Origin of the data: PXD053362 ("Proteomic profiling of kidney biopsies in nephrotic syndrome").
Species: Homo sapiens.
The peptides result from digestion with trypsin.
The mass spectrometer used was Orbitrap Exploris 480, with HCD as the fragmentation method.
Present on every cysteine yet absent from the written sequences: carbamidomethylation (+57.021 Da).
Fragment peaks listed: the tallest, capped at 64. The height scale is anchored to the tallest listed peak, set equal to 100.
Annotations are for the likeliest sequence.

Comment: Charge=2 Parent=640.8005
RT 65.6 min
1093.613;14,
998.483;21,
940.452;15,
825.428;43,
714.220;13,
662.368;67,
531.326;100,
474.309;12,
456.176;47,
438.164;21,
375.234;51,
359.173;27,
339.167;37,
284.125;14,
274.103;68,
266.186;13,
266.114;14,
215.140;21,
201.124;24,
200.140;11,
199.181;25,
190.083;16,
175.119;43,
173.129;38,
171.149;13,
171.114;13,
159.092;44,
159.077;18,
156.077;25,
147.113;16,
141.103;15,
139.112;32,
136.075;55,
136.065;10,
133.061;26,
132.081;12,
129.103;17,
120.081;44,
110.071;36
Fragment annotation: 136.075 is Imm-Y, 159.077 is internal TG, 173.129 is internal SL-CO, 175.119 is y1, 201.124 is internal SL, 266.114 is b3-H2O, 274.103 is internal TGD, 284.125 is b3, 375.234 is y3, 438.164 is b5-H2O, 456.176 is b5, 474.309 is y4, 531.326 is y5, 662.368 is y6, 825.428 is y7, 940.452 is y8
Interpretation: (pyro)-QATGDYMGVSLR
ID confidence: 0.99
Modifications: cyclisation to pyroglutamate on the N-terminus; Elemental formula: C54H85N15O19S; Theoretical neutral mass: 1279.5867 Da; Explained intensity: 56%; Protein's organism: Homo sapiens